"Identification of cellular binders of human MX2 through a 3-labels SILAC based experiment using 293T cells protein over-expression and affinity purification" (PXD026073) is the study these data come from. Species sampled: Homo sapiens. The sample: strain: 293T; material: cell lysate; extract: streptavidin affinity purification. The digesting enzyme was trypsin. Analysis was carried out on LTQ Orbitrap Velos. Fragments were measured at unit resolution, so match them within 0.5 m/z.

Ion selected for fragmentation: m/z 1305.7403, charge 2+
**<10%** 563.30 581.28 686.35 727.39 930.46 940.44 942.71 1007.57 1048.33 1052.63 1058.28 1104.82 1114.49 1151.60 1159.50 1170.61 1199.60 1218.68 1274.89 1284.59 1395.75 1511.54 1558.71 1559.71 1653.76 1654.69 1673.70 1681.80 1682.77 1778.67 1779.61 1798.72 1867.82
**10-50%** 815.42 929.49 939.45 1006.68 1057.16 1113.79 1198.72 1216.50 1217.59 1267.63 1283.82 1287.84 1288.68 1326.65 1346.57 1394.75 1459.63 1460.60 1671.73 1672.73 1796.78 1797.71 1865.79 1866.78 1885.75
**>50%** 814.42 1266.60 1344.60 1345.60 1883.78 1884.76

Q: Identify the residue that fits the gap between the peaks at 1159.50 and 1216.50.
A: Taking the difference yields 57.00, in agreement with glycine (G), residue mass 57.02.

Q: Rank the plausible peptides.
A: TIGILTKPDLVDKGTEDKVVDVVR
Probability: 99%

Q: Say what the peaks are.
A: 581.28 (b6-H2O), 686.35 (y6), 727.39 (b7), 814.42 (y7), 815.42 (y7 isotope), 929.49 (y8), 930.46 (y8 isotope), 939.45 (b9), 940.44 (b9 isotope), 1006.68 (y18++), 1052.63 (b10), 1057.16 (y19++), 1113.79 (y20++), 1151.60 (b11), 1159.50 (y10), 1198.72 (y22++), 1216.50 (y11), 1217.59 (y11 isotope), 1266.60 (b12), 1267.63 (b12 isotope), 1326.65 (y12-H2O), 1344.60 (y12), 1345.60 (y12 isotope), 1394.75 (b13), 1395.75 (b13 isotope), 1459.63 (y13), 1460.60 (y13 isotope), 1558.71 (y14), 1559.71 (y14 isotope), 1653.76 (y15-H2O), 1671.73 (y15), 1672.73 (y15 isotope), 1681.80 (b16), 1682.77 (b16 isotope), 1778.67 (b17-H2O), 1796.78 (b17), 1797.71 (b17 isotope), 1865.79 (y17-H2O), 1866.78 (y17-H2O isotope), 1883.78 (y17), 1884.76 (y17 isotope)

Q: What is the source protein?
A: Interferon-induced GTP-binding protein Mx1 (MX1, P20591), residues 242 to 265.